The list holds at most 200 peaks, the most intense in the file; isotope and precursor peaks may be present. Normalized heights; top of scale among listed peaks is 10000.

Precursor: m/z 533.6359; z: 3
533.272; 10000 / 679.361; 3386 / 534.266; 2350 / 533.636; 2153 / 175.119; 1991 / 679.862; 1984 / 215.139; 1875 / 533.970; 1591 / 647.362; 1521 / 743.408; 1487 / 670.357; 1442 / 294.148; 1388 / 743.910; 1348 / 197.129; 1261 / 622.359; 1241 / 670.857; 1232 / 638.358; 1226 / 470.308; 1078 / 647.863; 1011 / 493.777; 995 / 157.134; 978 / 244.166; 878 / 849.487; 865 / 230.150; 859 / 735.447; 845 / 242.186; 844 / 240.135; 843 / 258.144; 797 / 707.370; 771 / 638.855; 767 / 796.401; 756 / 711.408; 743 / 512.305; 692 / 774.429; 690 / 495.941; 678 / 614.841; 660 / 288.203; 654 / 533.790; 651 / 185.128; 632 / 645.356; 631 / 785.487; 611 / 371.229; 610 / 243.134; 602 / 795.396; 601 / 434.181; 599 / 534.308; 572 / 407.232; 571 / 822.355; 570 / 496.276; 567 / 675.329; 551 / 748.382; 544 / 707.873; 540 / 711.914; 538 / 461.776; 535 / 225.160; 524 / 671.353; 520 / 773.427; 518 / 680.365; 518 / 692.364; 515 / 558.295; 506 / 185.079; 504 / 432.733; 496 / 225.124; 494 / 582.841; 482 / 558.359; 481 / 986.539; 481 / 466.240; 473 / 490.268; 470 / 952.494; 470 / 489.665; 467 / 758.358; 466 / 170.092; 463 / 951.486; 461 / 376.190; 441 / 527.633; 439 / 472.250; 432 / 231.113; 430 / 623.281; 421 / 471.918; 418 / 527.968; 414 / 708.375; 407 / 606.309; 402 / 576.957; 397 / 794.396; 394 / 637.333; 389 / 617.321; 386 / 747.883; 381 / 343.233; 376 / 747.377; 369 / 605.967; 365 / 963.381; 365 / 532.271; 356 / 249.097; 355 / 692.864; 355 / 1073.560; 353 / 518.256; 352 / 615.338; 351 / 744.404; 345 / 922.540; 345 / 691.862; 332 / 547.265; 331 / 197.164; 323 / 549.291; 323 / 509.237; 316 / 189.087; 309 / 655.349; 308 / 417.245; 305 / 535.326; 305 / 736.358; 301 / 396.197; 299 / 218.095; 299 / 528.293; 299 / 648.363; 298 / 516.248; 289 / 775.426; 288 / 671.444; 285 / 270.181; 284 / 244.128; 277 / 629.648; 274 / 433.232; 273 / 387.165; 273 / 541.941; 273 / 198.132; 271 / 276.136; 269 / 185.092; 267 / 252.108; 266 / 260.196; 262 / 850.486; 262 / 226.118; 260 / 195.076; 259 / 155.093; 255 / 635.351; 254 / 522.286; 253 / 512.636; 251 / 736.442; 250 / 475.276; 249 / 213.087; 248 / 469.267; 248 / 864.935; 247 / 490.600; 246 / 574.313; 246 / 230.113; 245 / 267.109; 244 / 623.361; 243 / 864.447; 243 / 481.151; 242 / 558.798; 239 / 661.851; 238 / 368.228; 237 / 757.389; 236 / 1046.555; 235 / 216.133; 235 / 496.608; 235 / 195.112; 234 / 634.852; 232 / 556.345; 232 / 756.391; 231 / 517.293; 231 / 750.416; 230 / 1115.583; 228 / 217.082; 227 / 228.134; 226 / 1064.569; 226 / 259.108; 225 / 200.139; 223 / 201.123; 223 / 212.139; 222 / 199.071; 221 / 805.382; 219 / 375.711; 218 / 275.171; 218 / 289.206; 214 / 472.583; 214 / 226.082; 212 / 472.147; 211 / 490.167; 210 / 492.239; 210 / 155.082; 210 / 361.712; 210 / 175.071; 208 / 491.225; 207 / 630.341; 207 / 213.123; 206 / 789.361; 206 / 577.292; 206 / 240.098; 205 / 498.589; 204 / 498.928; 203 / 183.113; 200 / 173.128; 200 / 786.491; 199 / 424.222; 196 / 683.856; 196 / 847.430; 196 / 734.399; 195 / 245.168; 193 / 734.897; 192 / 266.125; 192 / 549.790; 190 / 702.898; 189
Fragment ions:
294.15: y2 +M[+15.9949]K
407.23: y3 +I
535.33: y4 +K
622.36: y5 +S
735.45: y6 +L
368.23: y6++
849.49: y7 +N
986.54: y8 +H
493.78: y8++
1115.58: y9 +E
558.30: y9++
614.84: y10++ +I
679.36: y11++ +E
743.41: y12++ +K
495.94: y12+++
242.19: b2 +LK
371.23: b3 +E
750.42: b6 +IEH
375.71: b6++
432.73: b7++ +N
1064.57: b9 +LS
230.15: y2-CH4SO
276.14: y2-H2O
558.36: y5-CH4SO
671.44: y6-CH4SO
785.49: y7-CH4SO
922.54: y8-CH4SO
461.78: y8-CH4SO++
549.29: y9-H2O++
582.84: y10-CH4SO++
647.36: y11-CH4SO++
670.36: y11-H2O++
711.41: y12-CH4SO++
734.40: y12-H2O++
225.16: b2-NH3
847.43: b7-NH3
424.22: b7-NH3++
1046.56: b9-H2O
343.23: a3
512.31: p-CH4SO+++
527.63: p-H2O+++
533.64: p+++
509.24: internal-EIEH
433.23: b7++ M+1
496.28: y12+++ M+1
496.61: y12+++ M+2
512.64: p-CH4SO+++ M+1
527.97: p-H2O+++ M+1
533.97: p+++ M+1
534.31: p+++ M+2
549.79: y9-H2O++ M+1
558.80: y9++ M+1
615.34: y10++ M+1
623.36: y5 M+1
647.86: y11-CH4SO++ M+1
648.36: y11-CH4SO++ M+2
670.86: y11-H2O++ M+1
671.35: y11-H2O++ M+2
679.86: y11++ M+1
680.37: y11++ M+2
711.91: y12-CH4SO++ M+1
734.90: y12-H2O++ M+1
743.91: y12++ M+1
786.49: y7-CH4SO M+1
850.49: y7 M+1
Best match: LKEIEHNLSKIM[+15.9949]K
Estimated probability: 99%
Mods: oxidation on M12 | Calculated mass: 1597.8862 Da | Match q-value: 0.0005 | Source protein: DNA repair protein RAD50 (RAD50, Q92878) | Species: Homo sapiens | Measured neutral mass: 1597.886 Da | Order not fixed by the main ion series: M12-K13

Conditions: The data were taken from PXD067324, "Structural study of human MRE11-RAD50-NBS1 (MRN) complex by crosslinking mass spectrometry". The sample derives from Homo sapiens. Sample details: material: purified recombinant MRN complex with ATM and DNA; strain: Expi293F (expression host); treatment: BS3 crosslinking with 80 bp dsDNA, ATP and ATM; extract: in-gel trypsin digest. Proteins were proteolysed with trypsin. Run on Orbitrap Exploris 480. The peak lists were processed by MaxQuant, which moves fragments of known charge to their 1+ m/z.